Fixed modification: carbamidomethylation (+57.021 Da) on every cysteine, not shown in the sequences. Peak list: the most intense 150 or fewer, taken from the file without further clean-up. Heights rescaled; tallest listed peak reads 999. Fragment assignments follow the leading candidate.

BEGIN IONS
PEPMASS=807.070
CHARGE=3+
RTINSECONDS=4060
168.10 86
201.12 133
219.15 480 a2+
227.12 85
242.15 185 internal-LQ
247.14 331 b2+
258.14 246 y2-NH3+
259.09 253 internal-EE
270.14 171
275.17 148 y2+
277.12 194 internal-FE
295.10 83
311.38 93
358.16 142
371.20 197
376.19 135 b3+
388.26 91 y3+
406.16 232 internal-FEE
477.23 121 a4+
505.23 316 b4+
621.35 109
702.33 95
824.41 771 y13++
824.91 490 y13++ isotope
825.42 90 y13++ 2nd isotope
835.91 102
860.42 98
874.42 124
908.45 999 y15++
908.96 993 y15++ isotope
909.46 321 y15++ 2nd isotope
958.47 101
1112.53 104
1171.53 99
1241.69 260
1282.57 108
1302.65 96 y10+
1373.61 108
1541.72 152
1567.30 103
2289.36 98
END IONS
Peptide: VFEEVPAPFTQEERDAWLQK (fairly confident)
Modified residues: none
Calculated monoisotopic mass: 2418.1856 Da
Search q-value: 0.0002
Source protein: MGS-like domain-containing protein (ASPBRDRAFT_44222, A0A1L9UI06)
Protein's organism: Aspergillus brasiliensis
Order not fixed by the main ion series: V1-F2, P6-A7, P8-T10, Q11-W17, Q19-K20

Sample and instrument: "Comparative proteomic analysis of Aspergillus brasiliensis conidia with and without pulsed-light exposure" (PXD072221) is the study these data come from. Sample organism: Aspergillus brasiliensis CBS 101740. Recorded for this sample: strain: CBS 101740; material: conidia; treatment: untreated control; dose: 0 J/cm2. For digestion, trypsin was used. The instrument in this experiment was Q Exactive HF.